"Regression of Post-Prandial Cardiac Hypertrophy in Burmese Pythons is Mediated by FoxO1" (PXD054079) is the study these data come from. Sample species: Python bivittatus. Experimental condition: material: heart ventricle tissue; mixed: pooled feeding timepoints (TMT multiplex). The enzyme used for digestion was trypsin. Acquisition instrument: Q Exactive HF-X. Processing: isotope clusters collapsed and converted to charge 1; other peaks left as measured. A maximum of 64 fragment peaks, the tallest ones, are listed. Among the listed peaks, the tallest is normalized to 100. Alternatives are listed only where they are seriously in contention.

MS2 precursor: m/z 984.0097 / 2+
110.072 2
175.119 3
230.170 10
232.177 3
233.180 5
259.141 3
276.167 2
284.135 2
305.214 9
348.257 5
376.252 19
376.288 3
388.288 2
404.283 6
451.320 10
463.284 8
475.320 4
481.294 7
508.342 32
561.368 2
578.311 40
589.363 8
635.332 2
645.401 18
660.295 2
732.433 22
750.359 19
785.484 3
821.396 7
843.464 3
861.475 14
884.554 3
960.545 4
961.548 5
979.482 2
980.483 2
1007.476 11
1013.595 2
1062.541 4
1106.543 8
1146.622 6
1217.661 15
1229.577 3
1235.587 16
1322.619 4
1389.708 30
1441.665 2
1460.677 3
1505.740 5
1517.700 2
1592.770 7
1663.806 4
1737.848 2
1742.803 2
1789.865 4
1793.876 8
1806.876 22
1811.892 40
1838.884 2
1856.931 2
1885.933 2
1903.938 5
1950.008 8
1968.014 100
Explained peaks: y1 +K[+304.2071] 451.32, y2 +G 508.34, y3 +H 645.40, y4 +S 732.43, y5 +E 861.48, y6 +V 960.55, y7 +W 1146.62, y8 +A 1217.66, y10 +GD 1389.71, b1 +[+304.2071]-A 376.25, b2 +S 463.28, b3 +N[+0.9840] 578.31, b4 +G 635.33, b5 +D 750.36, b6 +A 821.40, b7 +W 1007.48, b8 +V 1106.54, b9 +E 1235.59, b10 +S 1322.62, y5-H2O 843.46, b11-H2O 1441.67, a1 348.26, a7 979.48, H immonium 110.07, cleaved tag 305.21
Match: [+304.2071]-ASN[+0.9840]GDAWVESHGK[+304.2071]
Confidence: firm, 99%
PTMs: a TMTpro tag on the N-terminus, deamidation on N3 and a TMTpro tag on K13
Monoisotopic mass: 1966.0041 Da
Intensity explained: 51%
Bonds covered: 12 of 12
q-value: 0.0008
Protein: Stress-70 protein, mitochondrial (LOC103051062, A0A9F2WH82)
Residues: 141-153
Organism: Python bivittatus
Observed mass: 1966.005 Da
Residues the ladder does not order: none